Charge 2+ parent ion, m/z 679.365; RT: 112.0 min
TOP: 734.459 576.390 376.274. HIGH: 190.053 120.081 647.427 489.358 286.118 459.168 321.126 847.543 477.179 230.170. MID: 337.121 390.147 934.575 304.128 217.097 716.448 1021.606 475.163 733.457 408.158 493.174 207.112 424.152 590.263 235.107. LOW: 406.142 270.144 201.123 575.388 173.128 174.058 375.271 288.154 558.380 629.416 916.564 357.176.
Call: (+42.01)-M(+15.99)FSSISASLK(+229.16) 99%
PTMs: acetylation on the N-terminus, oxidation on M1 and a TMT 6/10/11-plex tag on K10 | Backbone bonds with an ion: 9 of 9 | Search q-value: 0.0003 | Protein: GH20817p (Dmel\CG1648, Q7K2P3) | Position in protein: 1-10 | Stretches of unproven order: none
Peak assignments:
- y(1), 376.274
- y(2), 489.358
- y(3), 576.390
- y(4), 647.427
- y(5), 734.459
- y(6), 847.543
- y(7), 934.575
- y(8), 1021.606
- b(1), 190.053
- b(2), 337.121
- b(3), 424.152
- y(3)-H2O, 558.380
- y(4)-H2O, 629.416
- y(5)-H2O, 716.448
- y(7)-H2O, 916.564
- b(3)-H2O, 406.142
- b(4)-H2O, 493.174
- int. SI-CO, 173.128
- int. SI, 201.123
- int. FS-CO, 207.112
- int. FS-H2O, 217.097
- int. FS, 235.107
- int. SSI-H2O, 270.144
- int. SSI, 288.154
- imm(F), 120.081
- intact tag, 230.170

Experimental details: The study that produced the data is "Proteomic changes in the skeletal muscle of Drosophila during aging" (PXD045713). Sample from Drosophila melanogaster. Experimental condition: run type: fraction series; strain: w1118; material: thorax (skeletal muscle), male; mixed conditions: age 1 week and 8 weeks; fraction: 4. The protease used was trypsin. Peptides were fragmented with HCD and the spectra were recorded on Orbitrap Fusion.